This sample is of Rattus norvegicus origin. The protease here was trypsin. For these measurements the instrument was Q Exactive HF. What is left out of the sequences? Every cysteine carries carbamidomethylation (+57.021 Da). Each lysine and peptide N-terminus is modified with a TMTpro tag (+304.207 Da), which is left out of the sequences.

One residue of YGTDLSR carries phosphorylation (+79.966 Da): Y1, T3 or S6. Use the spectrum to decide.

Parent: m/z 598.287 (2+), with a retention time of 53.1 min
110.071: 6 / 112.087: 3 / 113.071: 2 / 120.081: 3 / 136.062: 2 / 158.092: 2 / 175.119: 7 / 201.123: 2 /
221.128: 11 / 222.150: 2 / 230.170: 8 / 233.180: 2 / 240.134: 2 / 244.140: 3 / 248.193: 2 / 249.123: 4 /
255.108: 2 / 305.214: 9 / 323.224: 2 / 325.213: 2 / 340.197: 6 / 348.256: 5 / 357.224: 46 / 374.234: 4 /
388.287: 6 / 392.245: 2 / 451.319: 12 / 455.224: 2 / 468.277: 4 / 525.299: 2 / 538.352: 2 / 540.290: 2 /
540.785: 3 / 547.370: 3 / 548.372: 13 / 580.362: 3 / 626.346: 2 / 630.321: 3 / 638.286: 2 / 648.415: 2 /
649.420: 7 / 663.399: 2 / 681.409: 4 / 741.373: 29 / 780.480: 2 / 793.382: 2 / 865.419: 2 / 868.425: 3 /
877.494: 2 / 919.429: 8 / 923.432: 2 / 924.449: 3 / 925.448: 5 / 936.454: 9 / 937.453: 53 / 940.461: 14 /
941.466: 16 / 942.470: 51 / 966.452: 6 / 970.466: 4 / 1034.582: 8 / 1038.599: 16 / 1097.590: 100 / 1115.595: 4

Ion evidence (b3 at 626.346 and b4 at 741.373) fits S6, not T3. Agreement with b1 at 468.277, b3 at 626.346 and b4 at 741.373 is found for S6 but not for Y1. S6 bears the modification, and the peptide is YGTDLS[Phospho]R.

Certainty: 99%
Fragment assignments: 112.087 immonium R-NH3; 158.092 y1-NH3; 175.119 y1; 244.140 y2-H3PO4; 305.214 whole tag; 357.224 y3-H3PO4; 468.277 b1; 525.299 b2; 626.346 b3; 630.321 y6-H3PO4; 741.373 b4